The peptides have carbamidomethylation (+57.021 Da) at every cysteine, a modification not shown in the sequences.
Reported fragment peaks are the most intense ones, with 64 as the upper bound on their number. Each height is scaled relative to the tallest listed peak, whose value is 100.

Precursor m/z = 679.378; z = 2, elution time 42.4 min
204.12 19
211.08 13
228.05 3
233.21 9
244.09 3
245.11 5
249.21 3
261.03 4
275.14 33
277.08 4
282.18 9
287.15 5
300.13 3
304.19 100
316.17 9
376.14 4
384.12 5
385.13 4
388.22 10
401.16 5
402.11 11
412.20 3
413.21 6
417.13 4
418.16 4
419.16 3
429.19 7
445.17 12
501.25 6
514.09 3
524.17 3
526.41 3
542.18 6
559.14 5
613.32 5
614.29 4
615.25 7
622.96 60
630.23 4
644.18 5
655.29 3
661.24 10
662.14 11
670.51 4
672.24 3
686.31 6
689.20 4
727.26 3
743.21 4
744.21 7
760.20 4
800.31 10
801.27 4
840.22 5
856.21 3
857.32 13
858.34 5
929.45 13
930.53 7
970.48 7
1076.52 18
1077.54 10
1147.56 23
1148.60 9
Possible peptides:
  IPAFENANLIAGK [very strong, 99%]
PTMs: none | Intensity explained: 51% | Backbone bonds with an ion: 11 of 12 | Protein: Purine catabolism regulatory protein (pucR, O32138) | Position in protein: 9-21 | Taxon: Bacillus subtilis | Measured neutral mass: 1356.741 Da
What each peak is: y12 2+ (622.96); y3 (275.14); y11 (1147.56); y2 (204.12); y10 (1076.52); y9 (929.45); b8 (857.32); b2 (211.08); y8 (800.31); y4 (388.22); y10 13C (1077.54); y11 13C (1148.60); b3 (282.18); y6 (615.25); b4 (429.19); b9 (970.48); y9 13C (930.53); y5 (501.25); y7 (686.31); a4 (401.16); b8 13C (858.34); y8 13C (801.27); b7 (743.21); b6-NH3 (655.29); b6 (672.24)

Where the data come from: Sample species: Bacillus subtilis subsp. subtilis NCIB 3610 = ATCC 6051 = DSM 10. The sample: strain: NCIB 3610; material: pellicle biofilm cells; time: 32 h. The digestion used trypsin. Fragmentation method: HCD. Fragment masses are of low resolution, good to about 0.5 m/z.